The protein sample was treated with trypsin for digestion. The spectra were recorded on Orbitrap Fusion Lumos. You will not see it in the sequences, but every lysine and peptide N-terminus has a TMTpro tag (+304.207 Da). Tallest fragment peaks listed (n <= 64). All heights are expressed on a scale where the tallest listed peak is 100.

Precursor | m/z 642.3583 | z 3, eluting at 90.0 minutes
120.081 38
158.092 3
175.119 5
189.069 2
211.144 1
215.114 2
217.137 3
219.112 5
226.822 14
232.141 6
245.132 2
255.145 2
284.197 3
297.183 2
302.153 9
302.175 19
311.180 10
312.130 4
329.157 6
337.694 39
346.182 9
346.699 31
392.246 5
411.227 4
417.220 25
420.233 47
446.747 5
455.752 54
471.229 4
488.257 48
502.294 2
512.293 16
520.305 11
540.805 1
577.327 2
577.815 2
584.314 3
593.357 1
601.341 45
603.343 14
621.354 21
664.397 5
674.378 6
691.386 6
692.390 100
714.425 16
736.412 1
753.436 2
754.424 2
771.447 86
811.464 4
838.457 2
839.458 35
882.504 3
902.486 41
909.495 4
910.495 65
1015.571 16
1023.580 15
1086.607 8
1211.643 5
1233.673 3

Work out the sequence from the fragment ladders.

The precursor at m/z 642.3583 with charge 3+ has a neutral mass of 1924.053 Da.

The y-ion series, read from the C-terminus, with a start of 19.018 (water plus a proton):
y1 175.119: +156.101 = R
y2 232.141: +57.022 = G
y3 346.182: +114.041 = N
y4 417.220: +71.038 = A
y5 488.257: +71.037 = A
y6 601.341: +113.084 = L/I
y7 714.425: +113.084 = L/I
y8 771.447: +57.022 = G
y9 902.486: +131.039 = M
y10 1015.571: +113.085 = L/I
y11 1086.607: +71.036 = A
y12 1233.673: +147.066 = F
Subtracting the last y ion from MH+: 691.39 = a stretch that the mass alone does not identify

b series, N-terminal residue first, counted from a proton (1.007):
b1 392.246: +391.239 = S with the terminal +304.21
b2 520.305: +128.059 = Q
b3 621.354: +101.049 = T
b4 692.390: +71.036 = A
b5 839.458: +147.068 = F
b6 910.495: +71.037 = A
b7 1023.580: +113.085 = L/I
b9 1211.643: +188.063 = possibly G + M, or S + T (order not shown)

The matched sequence, SQTAFALMGLLAANGR, has a theoretical mass of 1924.053 Da. The masses do not tell L from I, so that choice is not read from the ladders.

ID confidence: firm
Matched peaks:
F immonium 120.08
y1-NH3 158.09
y1 175.12
MG internal 189.07
y2-NH3 215.11
LM-CO internal 217.14
AF internal 219.11
y2 232.14
LM internal 245.13
GLL internal 284.20
LMG internal 302.15
y3-NH3 329.16
y3 346.18
b1 392.25
y4 417.22
y5-NH3 471.23
y5 488.26
b2-H2O 502.29
b2 520.31
y6-NH3 584.31
a3 593.36
y6 601.34
b3-H2O 603.34
b3 621.35
a4 664.40
b4-H2O 674.38
b4 692.39
y7 714.43
y8-NH3 754.42
y8 771.45
a5 811.46
b5 839.46
a6 882.50
y9 902.49
b6 910.50
y10 1015.57
b7 1023.58
y11 1086.61
b9 1211.64
y12 1233.67